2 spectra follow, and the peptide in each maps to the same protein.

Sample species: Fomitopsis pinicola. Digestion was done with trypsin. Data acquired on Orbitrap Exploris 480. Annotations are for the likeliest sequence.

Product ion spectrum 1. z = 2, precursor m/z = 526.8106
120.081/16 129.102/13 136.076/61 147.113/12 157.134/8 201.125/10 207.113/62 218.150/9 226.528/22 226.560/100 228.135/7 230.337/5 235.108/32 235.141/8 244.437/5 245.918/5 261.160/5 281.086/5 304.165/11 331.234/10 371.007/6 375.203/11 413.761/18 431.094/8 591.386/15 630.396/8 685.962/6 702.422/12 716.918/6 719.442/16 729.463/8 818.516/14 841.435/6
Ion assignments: 147.11 (y(1)) | 218.15 (y(2)) | 331.23 (y(3)) | 591.39 (y(5)) | 719.44 (y(6)) | 818.52 (y(7)) | 235.11 (b(2)) | 129.10 (y(1)-H2O) | 201.13 (y(2)-NH3) | 702.42 (y(6)-NH3) | 207.11 (a(2)) | 228.14 (int(VQ)) | 261.16 (int(FI)) | 375.20 (int(VQF)) | 120.08 (immonium F) | 136.08 (immonium Y)
What it could be:
1. AYVQFILAK 0.99

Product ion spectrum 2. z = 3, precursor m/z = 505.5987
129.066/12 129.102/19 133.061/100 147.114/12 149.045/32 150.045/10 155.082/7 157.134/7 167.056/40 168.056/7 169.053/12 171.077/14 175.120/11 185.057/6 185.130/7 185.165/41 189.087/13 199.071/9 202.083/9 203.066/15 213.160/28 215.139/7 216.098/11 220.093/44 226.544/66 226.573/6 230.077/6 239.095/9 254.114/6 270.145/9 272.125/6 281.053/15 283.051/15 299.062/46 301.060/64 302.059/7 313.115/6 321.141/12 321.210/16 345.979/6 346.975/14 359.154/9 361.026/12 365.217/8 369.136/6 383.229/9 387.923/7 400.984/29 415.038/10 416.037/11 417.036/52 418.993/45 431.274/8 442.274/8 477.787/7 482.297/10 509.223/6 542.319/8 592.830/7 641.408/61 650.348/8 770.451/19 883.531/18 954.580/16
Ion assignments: 175.12 (y(1)) | 431.27 (y(3)) | 641.41 (y(5)) | 321.21 (y(5)^2) | 770.45 (y(6)) | 883.53 (y(7)) | 442.27 (y(7)^2) | 954.58 (y(8)) | 477.79 (y(8)^2) | 542.32 (y(9)^2) | 592.83 (y(10)^2) | 650.35 (y(11)^2) | 216.10 (b(2)) | 199.07 (b(2)-NH3) | 313.12 (b(3)-H2O)
What it could be:
1. TNDTEALEPLKQR 0.99

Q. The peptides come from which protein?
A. Cytoskeleton assembly control protein (FOMPIDRAFT_1144834, S8EA64, Fomitopsis schrenkii).

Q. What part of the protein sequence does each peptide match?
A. AYVQFILAK (134-142), TNDTEALEPLKQR (236-248).

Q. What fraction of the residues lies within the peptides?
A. Out of 1069 residues, 22; that is 2%.